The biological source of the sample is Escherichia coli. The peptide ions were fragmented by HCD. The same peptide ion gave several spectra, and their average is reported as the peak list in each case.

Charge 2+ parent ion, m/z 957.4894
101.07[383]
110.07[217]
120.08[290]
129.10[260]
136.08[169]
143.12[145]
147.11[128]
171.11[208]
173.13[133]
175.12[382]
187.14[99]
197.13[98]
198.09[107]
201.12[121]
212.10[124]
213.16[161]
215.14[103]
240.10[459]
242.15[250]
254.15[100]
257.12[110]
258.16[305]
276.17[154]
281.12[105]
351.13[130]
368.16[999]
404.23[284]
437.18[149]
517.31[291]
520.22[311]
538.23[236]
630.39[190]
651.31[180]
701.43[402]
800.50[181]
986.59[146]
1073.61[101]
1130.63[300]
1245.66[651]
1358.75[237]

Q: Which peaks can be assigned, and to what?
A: {"b3": 368.16, "y11": 1245.66, "b2": 240.10, "y6": 701.43, "immonium Q": 101.07, "y1": 175.12, "y2-H2O": 258.16, "y10": 1130.63, "y4": 517.31, "y3": 404.23, "LQ internal": 242.15, "y12": 1358.75, "b5-H2O": 538.23, "VA internal": 171.11, "y5": 630.39, "y7": 800.50, "b6-H2O": 651.31, "y2": 276.17, "b4-H2O": 437.18, "y8": 986.59, "VA-CO internal": 143.12, "b3-NH3": 351.13, "a2": 212.10, "QQ internal": 257.12, "TL internal": 215.14, "y9": 1073.61, "TL-CO internal": 187.14, "TL-H2O internal": 197.13}

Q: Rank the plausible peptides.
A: Q(pyro)QQSTLN(deam)GSWVALLQTR
Certainty: 0.99

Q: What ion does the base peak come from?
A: That's b3 at m/z 368.16, in other words the first 3 residues (QQQ), charge 1+.

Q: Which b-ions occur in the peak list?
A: b2 and b3.

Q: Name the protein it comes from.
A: Methyl-accepting chemotaxis protein I (tsr, P02942), residues 48 to 64.